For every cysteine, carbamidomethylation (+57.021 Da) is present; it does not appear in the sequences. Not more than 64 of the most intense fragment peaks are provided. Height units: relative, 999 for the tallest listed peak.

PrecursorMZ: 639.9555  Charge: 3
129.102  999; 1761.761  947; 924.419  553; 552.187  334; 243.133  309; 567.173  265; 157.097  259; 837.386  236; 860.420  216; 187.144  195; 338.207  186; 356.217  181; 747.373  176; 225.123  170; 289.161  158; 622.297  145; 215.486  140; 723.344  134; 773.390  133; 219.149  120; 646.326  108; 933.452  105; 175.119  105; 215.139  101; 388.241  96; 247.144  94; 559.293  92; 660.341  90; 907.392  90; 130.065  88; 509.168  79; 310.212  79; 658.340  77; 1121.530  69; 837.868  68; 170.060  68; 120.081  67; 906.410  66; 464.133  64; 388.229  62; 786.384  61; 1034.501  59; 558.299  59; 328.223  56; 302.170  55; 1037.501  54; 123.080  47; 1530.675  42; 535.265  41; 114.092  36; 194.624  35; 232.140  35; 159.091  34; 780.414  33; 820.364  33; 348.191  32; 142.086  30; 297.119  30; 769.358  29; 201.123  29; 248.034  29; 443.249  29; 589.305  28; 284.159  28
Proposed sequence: TLITDNMAAHCMQQQR (0.40)
Measured neutral mass: 1916.845 Da
Annotated peaks: 175.119 is y1 | 187.144 is a2 | 215.139 is b2 | 310.212 is b3-18 | 328.223 is b3 | 559.293 is y4 | 658.340 is b6 | 860.420 is b8

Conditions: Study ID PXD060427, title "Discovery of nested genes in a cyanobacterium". Taxonomy: Synechocystis sp. PCC 6803. The sample: strain: PCC 6803; material: cells; genotype: wild type with plasmid pVZ322S expressing Slr1079-3xFLAG; treatment: bait: Slr1079-3xFLAG; time: 24 h after rhamnose induction; medium: CD medium (high-density cultivation); extract: anti-FLAG co-immunoprecipitation eluate. Protein cleavage by trypsin. Instrument for these spectra: Q Exactive HF. Multiply charged fragments may be listed at their singly charged m/z, since the data were charge-deconvoluted.